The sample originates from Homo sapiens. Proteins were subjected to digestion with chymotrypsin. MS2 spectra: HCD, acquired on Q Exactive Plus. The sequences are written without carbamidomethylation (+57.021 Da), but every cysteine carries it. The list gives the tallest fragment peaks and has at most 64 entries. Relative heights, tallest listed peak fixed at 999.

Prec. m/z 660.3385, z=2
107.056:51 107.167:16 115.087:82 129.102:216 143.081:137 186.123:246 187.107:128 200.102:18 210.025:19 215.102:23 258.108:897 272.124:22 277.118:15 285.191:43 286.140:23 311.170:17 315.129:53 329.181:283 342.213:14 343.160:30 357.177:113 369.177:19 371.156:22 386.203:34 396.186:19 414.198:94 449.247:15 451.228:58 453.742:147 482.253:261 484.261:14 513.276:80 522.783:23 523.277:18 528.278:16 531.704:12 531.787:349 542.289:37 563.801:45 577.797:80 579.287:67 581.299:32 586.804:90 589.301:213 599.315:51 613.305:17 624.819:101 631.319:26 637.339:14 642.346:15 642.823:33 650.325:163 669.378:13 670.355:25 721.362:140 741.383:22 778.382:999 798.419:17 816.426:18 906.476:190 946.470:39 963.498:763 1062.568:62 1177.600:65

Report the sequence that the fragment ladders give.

The precursor ion (m/z 660.3385, charge 2+) has a neutral mass of 1318.662 Da.

Starting from water plus a proton (19.018), the y series reads from the C-terminus:
y(n) 451.228: +432.210 = a gap that this step does not resolve
y(n) 579.287: +128.059 = Q
y(n) 650.325: +71.038 = A
y(n) 721.362: +71.037 = A
y(n) 778.382: +57.020 = G
y(n) 906.476: +128.094 = K
y(n) 963.498: +57.022 = G
y(n) 1062.568: +99.070 = V
y(n) 1177.600: +115.032 = D
MH+ - last y ion: 142.07 = a gap consistent with A + A

b series, N-terminal residue first, counted from a proton (1.007):
b2 143.081: +142.074 = a gap consistent with A + A
b3 258.108: +115.027 = D
b4 357.177: +99.069 = V
b5 414.198: +57.021 = G
b6 542.289: +128.091 = K
b7 599.315: +57.026 = G
b8 670.355: +71.040 = A
b9 741.383: +71.028 = A

Together the steps give [gap 142.074]DVGKGAAQ[gap 432.210], with each open stretch written as its mass.

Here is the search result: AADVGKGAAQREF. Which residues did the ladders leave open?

142.074 Da is AA, whose residues add up to 142.074.
432.210 Da is REF, whose residues add up to 432.212.
Peptide mass: 1318.663 Da (calculated).

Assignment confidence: very high, 99%
Explained peaks: a2 (115.087); b2 (143.081); GK internal (186.123); DV-CO internal (187.107); AQ internal (200.102); DV internal (215.102); b3 (258.108); DVG internal (272.124); y2-H2O (277.118); VGK internal (285.191); ADV internal (286.140); a4 (329.181); VGKG internal (342.213); ADVG internal (343.160); b4 (357.177); a5 (386.203); b5-H2O (396.186); b5 (414.198); y3 (451.228); y8 2+ (453.742); y9 2+ (482.253); b11 2+ (513.276); y10-H2O 2+ (522.783); y10-NH3 2+ (523.277); y10 2+ (531.787); b6 (542.289); b12 2+ (577.797); y4 (579.287); b7-H2O (581.299); y11 2+ (589.301); b7 (599.315); y12 2+ (624.819); y5 (650.325); b8 (670.355); y6 (721.362); b9 (741.383); y7 (778.382); y8 (906.476); y9-NH3 (946.470); y9 (963.498); y10 (1062.568); y11 (1177.600)